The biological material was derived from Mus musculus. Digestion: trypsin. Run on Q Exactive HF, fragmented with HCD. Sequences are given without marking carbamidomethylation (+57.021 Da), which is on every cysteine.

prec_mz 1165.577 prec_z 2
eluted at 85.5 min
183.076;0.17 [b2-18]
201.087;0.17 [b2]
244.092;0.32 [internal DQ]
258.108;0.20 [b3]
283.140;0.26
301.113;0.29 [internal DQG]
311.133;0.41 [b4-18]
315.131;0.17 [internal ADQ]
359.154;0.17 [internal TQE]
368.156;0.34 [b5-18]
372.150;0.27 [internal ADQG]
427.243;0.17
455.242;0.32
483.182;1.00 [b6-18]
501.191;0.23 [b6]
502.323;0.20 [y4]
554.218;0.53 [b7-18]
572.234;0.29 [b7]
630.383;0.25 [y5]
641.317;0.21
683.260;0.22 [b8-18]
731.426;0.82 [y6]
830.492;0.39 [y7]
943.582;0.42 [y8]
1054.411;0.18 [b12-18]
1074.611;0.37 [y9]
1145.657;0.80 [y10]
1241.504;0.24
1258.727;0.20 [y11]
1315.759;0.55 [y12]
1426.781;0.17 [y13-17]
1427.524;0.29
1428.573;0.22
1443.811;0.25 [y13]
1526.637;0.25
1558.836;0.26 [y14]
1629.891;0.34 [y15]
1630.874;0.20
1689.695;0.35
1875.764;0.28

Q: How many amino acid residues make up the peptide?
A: Number of residues: 23.

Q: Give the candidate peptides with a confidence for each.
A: {"EAGAGDAEADQGIAMLVTQELLK": "confident, 99%"}
Looks chimeric with: AFVHWYVGEGMEEGEFSEAR, charge 2, m/z 1165.51; its peaks: b5 (641.317), y11 (1241.504), y14 (1526.637), y15 (1689.695)